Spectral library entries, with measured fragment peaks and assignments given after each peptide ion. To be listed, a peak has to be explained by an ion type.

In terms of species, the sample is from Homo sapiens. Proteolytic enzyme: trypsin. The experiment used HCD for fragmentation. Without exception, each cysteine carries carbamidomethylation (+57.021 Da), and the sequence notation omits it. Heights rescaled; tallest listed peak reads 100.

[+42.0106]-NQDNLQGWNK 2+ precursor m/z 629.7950
129.066:23 <a1>
129.102:37 <y1-18>
130.086:10 <y1-17>
147.112:20 <y1>
159.092:9 <immonium W>
244.127:11 <y2-17>
261.155:47 <y2>
267.108:25 <b2-18>
268.092:12 <b2-17>
285.118:9 <b2>
447.233:15 <y3>
497.162:10 <b4-17>
504.256:81 <y4>
514.188:9 <b4>
610.243:8 <b5-17>
615.289:27 <y5-17>
627.274:10 <b5>
632.314:46 <y5>
745.400:28 <y6>
859.441:35 <y7>
957.440:13 <y8-17>
974.468:100 <y8>
1085.492:11 <y9-17>
Confidence: 99%

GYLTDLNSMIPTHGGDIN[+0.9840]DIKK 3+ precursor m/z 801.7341
193.097:84 <a2>
215.140:12 <int. LT>
221.092:51 <b2>
275.206:9 <y2>
334.176:21 <b3>
388.290:20 <y3>
435.222:9 <b4>
549.280:22 <y10^2>
648.335:43 <y12^2>
648.835:45 <y12^2 M+1>
731.428:10 <y6>
813.905:23 <y15^2>
870.933:12 <y16^2>
871.435:22 <y16^2 M+1>
927.477:12 <y17^2>
960.496:11 <y9>
976.482:8 <y18-17^2>
984.989:11 <y18^2>
1027.010:8 <y19-17^2>
1035.505:36 <y19^2>
1295.660:100 <y12>
Confidence: 99%

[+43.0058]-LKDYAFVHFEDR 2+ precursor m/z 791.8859
129.102:25 <a1>
136.076:11 <immonium Y>
175.119:39 <y1>
268.164:17 <b2-17>
285.192:28 <b2>
290.146:26 <y2>
350.135:18 <int. DYA>
383.191:31 <b3-17>
400.220:27 <b3>
419.188:12 <y3>
566.256:40 <y4>
592.280:22 <y9^2>
617.293:10 <b5-17>
649.790:26 <y10^2>
703.314:100 <y5>
713.837:16 <y11^2>
783.374:29 <precursor-17^2>
802.382:53 <y6>
949.450:78 <y7>
1020.490:58 <y8>
1183.559:46 <y9>
1298.581:92 <y10>
Confidence: 99%